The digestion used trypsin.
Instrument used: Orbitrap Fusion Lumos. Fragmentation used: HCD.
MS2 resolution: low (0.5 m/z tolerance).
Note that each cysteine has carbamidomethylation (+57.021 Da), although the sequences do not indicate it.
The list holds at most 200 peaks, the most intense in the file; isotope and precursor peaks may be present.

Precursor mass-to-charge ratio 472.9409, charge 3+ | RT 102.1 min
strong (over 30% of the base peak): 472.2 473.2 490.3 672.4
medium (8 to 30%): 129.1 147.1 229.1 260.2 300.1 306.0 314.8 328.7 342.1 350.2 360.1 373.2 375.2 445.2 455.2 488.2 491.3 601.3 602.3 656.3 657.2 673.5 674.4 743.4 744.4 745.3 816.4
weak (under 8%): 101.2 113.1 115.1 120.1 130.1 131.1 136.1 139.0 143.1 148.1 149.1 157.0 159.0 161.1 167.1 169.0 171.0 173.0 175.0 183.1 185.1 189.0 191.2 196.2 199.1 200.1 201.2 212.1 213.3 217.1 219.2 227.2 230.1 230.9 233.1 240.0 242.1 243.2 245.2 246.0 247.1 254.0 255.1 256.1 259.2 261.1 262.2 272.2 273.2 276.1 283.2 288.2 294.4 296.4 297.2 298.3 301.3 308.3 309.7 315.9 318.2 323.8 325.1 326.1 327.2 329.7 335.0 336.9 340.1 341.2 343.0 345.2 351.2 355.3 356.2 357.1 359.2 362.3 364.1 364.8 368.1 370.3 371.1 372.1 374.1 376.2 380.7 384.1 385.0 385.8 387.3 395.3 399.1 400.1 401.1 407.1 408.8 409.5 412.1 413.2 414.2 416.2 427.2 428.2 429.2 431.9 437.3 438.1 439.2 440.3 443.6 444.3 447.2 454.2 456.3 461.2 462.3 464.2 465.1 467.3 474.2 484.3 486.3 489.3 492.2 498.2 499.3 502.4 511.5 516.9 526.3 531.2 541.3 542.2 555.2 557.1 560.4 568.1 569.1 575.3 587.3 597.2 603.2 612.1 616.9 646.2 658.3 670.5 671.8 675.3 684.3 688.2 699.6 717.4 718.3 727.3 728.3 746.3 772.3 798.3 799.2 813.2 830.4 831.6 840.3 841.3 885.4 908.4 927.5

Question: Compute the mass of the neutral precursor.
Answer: 1415.801 Da, which is the difference m/z − 1.00728 multiplied by 3.

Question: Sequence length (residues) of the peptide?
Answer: It contains 13 residues.

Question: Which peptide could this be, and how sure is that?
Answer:
- KFVDPSAALDLLK - 99%

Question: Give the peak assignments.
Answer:
* 120.1 = immonium F
* 129.1 = y1-H2O
* 147.1 = y1
* 260.2 = y2
* 276.1 = b2
* 356.2 = y3-NH3
* 373.2 = y3 or b7²⁺
* 375.2 = b3
* 376.2 = b3+i
* 408.8 = b8²⁺
* 464.2 = y9²⁺
* 488.2 = y4
* 489.3 = y4+i
* 490.3 = b4
* 491.3 = b4+i
* 587.3 = b5
* 601.3 = y5
* 602.3 = y5+i
* 672.4 = y6
* 673.5 = y6+i
* 674.4 = b6
* 675.3 = b6+i
* 743.4 = y7
* 744.4 = y7+i
* 745.3 = b7
* 746.3 = b7+i
* 816.4 = b8
* 830.4 = y8
* 831.6 = y8+i
* 927.5 = y9

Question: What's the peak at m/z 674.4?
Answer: Assignment for m/z 674.4: b6, i.e. the first 6 residues (KFVDPS), charge 1+.

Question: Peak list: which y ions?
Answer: y1, y2, y4, y5, y6, y7, y8 and y9.

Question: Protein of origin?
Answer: Ubiquitin carboxyl-terminal hydrolase 28 (Usp28, Q5I043), residues 231 to 243.

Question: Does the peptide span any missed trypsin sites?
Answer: The enzyme failed to cut after K1, giving a count of 1.